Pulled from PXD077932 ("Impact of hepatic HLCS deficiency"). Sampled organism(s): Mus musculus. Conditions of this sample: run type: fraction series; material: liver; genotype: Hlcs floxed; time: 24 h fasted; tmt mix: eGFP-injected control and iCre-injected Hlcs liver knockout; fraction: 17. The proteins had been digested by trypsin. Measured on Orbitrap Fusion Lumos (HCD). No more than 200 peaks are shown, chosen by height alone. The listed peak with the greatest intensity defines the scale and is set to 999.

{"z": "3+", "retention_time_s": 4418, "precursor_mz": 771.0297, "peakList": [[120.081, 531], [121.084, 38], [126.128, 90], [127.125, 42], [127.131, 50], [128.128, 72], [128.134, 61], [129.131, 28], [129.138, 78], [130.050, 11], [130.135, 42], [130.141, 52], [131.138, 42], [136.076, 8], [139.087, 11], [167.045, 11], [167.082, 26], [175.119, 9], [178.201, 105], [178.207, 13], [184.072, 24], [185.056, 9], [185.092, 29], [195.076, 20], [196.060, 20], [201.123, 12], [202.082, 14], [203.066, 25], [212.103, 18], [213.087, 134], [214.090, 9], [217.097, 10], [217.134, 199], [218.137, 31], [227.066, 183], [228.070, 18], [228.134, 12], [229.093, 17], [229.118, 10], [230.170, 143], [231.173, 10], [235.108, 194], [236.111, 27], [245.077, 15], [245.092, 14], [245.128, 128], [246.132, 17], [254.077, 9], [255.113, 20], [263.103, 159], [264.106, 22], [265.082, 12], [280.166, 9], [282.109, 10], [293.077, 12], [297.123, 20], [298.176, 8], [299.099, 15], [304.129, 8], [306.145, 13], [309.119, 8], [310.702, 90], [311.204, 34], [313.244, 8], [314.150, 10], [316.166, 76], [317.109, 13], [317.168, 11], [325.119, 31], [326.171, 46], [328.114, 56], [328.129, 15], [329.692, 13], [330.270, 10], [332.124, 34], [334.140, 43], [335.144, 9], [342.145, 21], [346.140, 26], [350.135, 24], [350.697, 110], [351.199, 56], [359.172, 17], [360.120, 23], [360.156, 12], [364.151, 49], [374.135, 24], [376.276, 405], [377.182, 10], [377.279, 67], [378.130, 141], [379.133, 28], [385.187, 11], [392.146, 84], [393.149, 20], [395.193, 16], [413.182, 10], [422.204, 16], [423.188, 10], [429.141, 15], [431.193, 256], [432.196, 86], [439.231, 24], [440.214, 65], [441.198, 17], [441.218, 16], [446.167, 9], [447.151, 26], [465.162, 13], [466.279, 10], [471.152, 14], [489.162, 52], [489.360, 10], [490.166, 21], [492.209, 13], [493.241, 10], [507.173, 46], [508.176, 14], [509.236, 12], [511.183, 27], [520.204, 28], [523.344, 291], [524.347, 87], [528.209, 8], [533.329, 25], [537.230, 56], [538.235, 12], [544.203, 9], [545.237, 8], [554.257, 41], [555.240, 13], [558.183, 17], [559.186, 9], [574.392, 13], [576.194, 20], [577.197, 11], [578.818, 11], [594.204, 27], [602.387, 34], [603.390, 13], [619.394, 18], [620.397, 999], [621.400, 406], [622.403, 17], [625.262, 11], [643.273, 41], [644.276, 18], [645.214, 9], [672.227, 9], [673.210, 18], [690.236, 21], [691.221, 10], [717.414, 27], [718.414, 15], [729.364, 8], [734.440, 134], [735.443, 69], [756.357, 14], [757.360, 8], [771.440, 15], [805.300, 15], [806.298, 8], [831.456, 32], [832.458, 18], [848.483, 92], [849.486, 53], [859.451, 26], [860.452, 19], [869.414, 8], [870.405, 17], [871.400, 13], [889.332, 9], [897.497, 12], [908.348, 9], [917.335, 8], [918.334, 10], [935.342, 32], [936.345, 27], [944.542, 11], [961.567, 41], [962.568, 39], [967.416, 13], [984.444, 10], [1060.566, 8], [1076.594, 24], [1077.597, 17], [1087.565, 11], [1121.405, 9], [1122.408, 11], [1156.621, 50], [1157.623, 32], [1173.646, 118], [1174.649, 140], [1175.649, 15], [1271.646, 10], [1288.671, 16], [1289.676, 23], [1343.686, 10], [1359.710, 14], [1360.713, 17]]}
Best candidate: [Acetyl]-SDFDSNPFADPDLNNPFK[TMT6plex], 99%
Monoisotopic mass: 2310.0643 Da; Bonds covered: 15 of 17; Order taken from the database: S1-D2, N6-P7
Fragment assignments:
120.081: imm(F)
121.084: imm(F) 13C
126.128: reporter ion
127.125: reporter ion
127.131: reporter ion
128.128: reporter ion
128.134: reporter ion
129.131: reporter ion
129.138: reporter ion
130.135: reporter ion
130.141: reporter ion
131.138: reporter ion
184.072: internal SN-H2O
185.056: internal DS-H2O
185.092: internal DP-CO
201.123: internal DL-CO
202.082: internal SN
203.066: internal DS
212.103: internal NP
213.087: internal DP
214.090: internal DP 13C
217.134: internal PF-CO
218.137: internal PF-CO 13C
227.066: b2-H2O
228.070: b2-H2O 13C
228.134: internal LN
229.093: internal NN
229.118: internal DL
230.170: cleaved tag
231.173: cleaved tag 13C
235.108: internal DF-CO
236.111: internal DF-CO 13C
245.077: b2
245.128: internal PF
246.132: internal PF 13C
263.103: internal DF
264.106: internal DF 13C
299.099: internal DSN-H2O
310.702: y3^2+
311.204: y3^2+ 13C
316.166: internal PFA
317.109: internal DSN
317.168: internal PFA 13C
326.171: internal PDL
328.114: internal DPD
332.124: internal FDS-H2O
334.140: internal FAD
335.144: internal FAD 13C
350.135: internal FDS
359.172: internal NPF
364.151: a3
374.135: b3-H2O
376.276: y1
377.279: y1 13C
378.130: internal DFD
379.133: internal DFD 13C
392.146: b3
393.149: b3 13C
431.193: internal PFAD
432.196: internal PFAD 13C
439.231: internal LNNP
440.214: internal PDLN
441.198: internal DPDL
441.218: internal PDLN 13C
465.162: internal DFDS
489.162: b4-H2O
490.166: b4-H2O 13C
507.173: b4
508.176: b4 13C
523.344: y2
524.347: y2 13C
554.257: internal PDLNN
576.194: b5-H2O
577.197: b5-H2O 13C
578.818: y8-NH3^2+
594.204: b5
602.387: y3-H2O
603.390: y3-H2O 13C
620.397: y3
621.400: y3 13C
622.403: y3 13C2
643.273: internal PFADPD
644.276: internal PFADPD 13C
690.236: b6-H2O
691.221: b6-NH3
717.414: y4-NH3
718.414: y4-NH3 13C
734.440: y4
735.443: y4 13C
805.300: b7
806.298: b7 13C
831.456: y5-NH3
832.458: y5-NH3 13C
848.483: y5
849.486: y5 13C
935.342: b8-NH3
936.345: b8-NH3 13C
944.542: y6-NH3
961.567: y6
962.568: y6 13C
1076.594: y7
1077.597: y7 13C
1121.405: b10-NH3
1122.408: b10-NH3 13C
1156.621: y8-NH3
1157.623: y8-NH3 13C
1173.646: y8
1174.649: y8 13C
1175.649: y8 13C2
1271.646: y9-NH3
1288.671: y9
1289.676: y9 13C
1359.710: y10
1360.713: y10 13C